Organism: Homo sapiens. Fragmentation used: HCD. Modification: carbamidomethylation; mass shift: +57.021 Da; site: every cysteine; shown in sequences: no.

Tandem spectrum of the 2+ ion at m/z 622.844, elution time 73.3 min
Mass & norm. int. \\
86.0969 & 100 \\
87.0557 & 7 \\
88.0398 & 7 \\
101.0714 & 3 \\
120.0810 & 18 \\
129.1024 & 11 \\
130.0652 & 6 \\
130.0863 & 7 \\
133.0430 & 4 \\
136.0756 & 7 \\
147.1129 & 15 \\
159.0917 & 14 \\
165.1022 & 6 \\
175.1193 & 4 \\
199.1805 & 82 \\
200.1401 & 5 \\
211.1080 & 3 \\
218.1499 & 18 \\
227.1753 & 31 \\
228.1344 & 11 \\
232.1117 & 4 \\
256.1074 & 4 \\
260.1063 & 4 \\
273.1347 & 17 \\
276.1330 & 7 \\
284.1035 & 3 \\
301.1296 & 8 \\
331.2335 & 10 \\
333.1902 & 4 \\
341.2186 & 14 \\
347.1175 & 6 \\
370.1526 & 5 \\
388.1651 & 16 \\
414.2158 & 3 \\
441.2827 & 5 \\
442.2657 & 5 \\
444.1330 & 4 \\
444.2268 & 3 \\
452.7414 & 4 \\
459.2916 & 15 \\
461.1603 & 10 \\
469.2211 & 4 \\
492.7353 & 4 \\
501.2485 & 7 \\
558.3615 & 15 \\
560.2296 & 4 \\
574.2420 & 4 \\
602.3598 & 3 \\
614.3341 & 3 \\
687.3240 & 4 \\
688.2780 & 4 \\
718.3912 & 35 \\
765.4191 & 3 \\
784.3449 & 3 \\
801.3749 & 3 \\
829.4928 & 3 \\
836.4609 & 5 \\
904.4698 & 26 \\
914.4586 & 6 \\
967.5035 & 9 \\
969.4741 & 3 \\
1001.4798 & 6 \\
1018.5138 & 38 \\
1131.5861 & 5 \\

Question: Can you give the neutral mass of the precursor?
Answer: Subtract 1.00728 from the m/z and multiply the result by 2: 1243.673 Da.

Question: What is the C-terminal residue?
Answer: Lysine [K].

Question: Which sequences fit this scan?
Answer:
1. LLNWCVQIAK (confidence 0.99)

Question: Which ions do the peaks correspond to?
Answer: 86.10 [imm(L/I)], 199.18 [a2], 1018.51 [y8], 718.39 [y6], 227.18 [b2], 904.47 [y7], 218.15 [y2], 273.13 [NW-28 internal], 388.17 [CVQ internal], 558.36 [y5], 147.11 [y1], 459.29 [y4], 341.22 [b3], 159.09 [imm(W)], 129.10 [y1-18], 228.13 [LN internal], 461.16 [NWC internal], 331.23 [y3], 301.13 [NW internal], 130.09 [y1-17], 87.06 [imm(N)], 501.25 [y8-17(2+)], 1001.48 [y8-17], 914.46 [b7], 347.12 [WC internal], 442.27 [y4-17], 200.14 [y2-18], 441.28 [y4-18], 133.04 [imm(C(cam))], 560.23 [NWCV internal], 260.11 [CV internal], 574.24 [LNWC internal], 687.32 [b5], 452.74 [y7(2+)], 232.11 [CV-28 internal], 101.07 [imm(Q)], 414.22 [LNW internal], 614.33 [precursor-17(2+)], 444.23 [y7-17(2+)]

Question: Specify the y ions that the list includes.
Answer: y1, y2, y3, y4, y5, y6, y7 and y8.

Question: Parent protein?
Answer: Epidermal growth factor receptor (EGFR, P00533), residues 814 to 823 (other genes whose proteins hold it: 1).